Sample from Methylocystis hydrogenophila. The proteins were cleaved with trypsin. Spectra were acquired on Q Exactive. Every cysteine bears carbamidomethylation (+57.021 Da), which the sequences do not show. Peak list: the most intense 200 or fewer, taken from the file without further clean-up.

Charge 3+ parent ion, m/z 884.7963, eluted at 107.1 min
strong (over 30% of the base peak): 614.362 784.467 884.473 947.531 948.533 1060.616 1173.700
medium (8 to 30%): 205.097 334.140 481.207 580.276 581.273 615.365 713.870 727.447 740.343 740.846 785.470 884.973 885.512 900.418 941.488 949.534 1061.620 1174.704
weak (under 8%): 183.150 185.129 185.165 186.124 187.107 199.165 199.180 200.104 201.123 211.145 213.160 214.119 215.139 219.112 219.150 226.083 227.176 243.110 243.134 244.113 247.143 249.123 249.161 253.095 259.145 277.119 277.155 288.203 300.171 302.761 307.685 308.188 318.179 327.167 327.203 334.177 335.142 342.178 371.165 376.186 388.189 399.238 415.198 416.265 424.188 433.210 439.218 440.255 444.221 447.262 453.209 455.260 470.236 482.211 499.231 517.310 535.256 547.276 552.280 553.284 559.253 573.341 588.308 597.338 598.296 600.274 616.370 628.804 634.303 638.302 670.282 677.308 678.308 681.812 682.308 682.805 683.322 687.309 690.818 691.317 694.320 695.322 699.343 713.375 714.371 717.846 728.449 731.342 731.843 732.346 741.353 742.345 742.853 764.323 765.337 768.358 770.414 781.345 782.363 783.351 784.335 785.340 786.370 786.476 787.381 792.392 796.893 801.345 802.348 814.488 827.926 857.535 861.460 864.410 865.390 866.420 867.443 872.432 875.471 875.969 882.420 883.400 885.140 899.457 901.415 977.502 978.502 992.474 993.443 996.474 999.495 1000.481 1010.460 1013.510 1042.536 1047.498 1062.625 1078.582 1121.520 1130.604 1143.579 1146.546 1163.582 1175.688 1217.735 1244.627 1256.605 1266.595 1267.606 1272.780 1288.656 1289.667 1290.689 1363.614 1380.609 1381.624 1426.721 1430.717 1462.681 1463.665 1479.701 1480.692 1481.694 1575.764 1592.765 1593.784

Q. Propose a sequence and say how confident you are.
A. GFEFVNSTQGAQNVLIYGIPTQIR
P(correct): 99%
Other contenders: none

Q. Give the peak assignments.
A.
ion	m/z
y5	614.362
y8	947.531
y7	784.467
y9	1060.616
y8 13C	948.533
y10	1173.700
y5 13C	615.365
y7 13C	785.470
y9 13C	1061.620
y10 13C	1174.704
b3	334.140
b5	580.276
y6	727.447
b4	481.207
b2	205.097
y8 13C2	949.534
LI internal	227.176
y5-NH3	597.338
b13	1380.609
y23-NH3 2+	1289.667
b6	694.320
LI-CO internal	199.180
b7	781.345
a5	552.280
y5 2+	307.685
y9 13C2	1062.625
FE internal	277.119
b4 13C	482.211
b13 13C	1381.624
y7 13C2	786.476
y5 13C2	616.370
y6 13C	728.449
b9	1010.460
IYG internal	334.177
b3 13C	335.142
b7-NH3	764.323
VN-CO internal	186.124
y2	288.203
VL-CO internal	185.165
b15	1592.765
VN internal	214.119
VL internal	213.160
NVL internal	327.203
QN internal	243.110
QNV internal	342.178
PTQ internal	327.167
IY-CO internal	249.161
y4	517.310
y3	416.265
FV-CO internal	219.150
GAQN internal	371.165
y11	1272.780
LIYG internal	447.262
b6 13C	695.322
FV internal	247.143
FEF internal	424.188
QNVL internal	455.260
IY internal	277.155
y3-NH3	399.238
IP-CO internal	183.150
a5 13C	553.284
y5 2+ 13C	308.188
FE-CO internal	249.123
EFV internal	376.186
AQ internal	200.104
IP internal	211.145

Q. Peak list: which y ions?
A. y2, y3, y4, y5, y6, y7, y8, y9, y10 and y11.

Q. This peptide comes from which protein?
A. Methanethiol oxidase (F7D13_07160, A0ABX6ELE4, Methylocystis rosea), residues 101 to 124.